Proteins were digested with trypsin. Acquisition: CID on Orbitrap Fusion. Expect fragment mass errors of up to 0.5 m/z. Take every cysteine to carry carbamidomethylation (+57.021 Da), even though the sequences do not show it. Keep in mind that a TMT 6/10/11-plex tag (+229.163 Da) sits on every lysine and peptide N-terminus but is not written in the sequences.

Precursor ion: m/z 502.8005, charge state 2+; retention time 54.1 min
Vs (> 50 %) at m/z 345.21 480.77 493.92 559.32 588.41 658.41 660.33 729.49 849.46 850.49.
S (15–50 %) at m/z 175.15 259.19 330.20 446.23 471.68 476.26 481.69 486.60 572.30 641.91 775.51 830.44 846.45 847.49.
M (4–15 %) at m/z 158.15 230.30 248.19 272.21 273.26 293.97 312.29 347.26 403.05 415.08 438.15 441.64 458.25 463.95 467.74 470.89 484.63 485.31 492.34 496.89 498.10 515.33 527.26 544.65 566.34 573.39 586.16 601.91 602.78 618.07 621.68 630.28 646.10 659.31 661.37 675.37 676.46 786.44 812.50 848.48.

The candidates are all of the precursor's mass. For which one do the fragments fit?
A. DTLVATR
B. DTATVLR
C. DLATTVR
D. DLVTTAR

Answer: A

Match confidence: very likely, 90%
Not ruled out: DLTGLTR, long shot, 10%
Assigned peaks, taking the likeliest candidate: [(175.15, "y1"), (330.20, "y3-NH3"), (345.21, "b1"), (347.26, "y3"), (446.23, "b2 or y4"), (493.92, "parent-H2O^2"), (559.32, "y5 or b3"), (658.41, "b4"), (659.31, "b4 isotope"), (660.33, "y6"), (661.37, "y6 isotope"), (729.49, "b5"), (812.50, "b6-H2O"), (830.44, "b6")]